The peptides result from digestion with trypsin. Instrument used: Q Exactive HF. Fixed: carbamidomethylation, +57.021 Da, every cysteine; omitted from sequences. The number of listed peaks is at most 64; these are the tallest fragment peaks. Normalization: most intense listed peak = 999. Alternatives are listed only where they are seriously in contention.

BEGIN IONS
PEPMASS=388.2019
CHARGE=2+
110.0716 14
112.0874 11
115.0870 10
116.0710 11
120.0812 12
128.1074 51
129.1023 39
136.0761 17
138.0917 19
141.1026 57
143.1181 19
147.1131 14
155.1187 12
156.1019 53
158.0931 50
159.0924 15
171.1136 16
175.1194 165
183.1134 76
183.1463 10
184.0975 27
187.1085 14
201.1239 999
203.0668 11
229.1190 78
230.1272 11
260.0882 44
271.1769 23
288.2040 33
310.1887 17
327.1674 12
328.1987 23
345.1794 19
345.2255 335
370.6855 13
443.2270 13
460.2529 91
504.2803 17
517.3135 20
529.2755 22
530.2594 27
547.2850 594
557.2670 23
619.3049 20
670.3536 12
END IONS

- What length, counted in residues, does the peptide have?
  Residues: 7.

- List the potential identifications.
  DLSDGLR
P(correct): 99%

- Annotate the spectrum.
  112.09 = imm. R-NH3; 143.12 = internal GL-CO; 158.09 = y1-NH3; 171.11 = internal GL; 175.12 = y1; 201.12 = a2; 203.07 = internal SD; 229.12 = b2; 260.09 = internal SDG; 271.18 = y2-NH3; 288.20 = y2; 328.20 = y3-NH3; 345.23 = y3; 443.23 = y4-NH3; 460.25 = y4; 529.28 = y5-H2O; 530.26 = y5-NH3; 547.29 = y5

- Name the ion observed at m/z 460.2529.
  That's y4 at m/z 460.2529, in other words the last 4 residues (DGLR), charge 1+.

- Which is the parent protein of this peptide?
  Filamin-A (FLNA, P21333), residues 70 to 76 (shared; other genes: 2).

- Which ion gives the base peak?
  It is a2 at m/z 201.1239: the first 2 residues (DL), charge 1+, minus CO.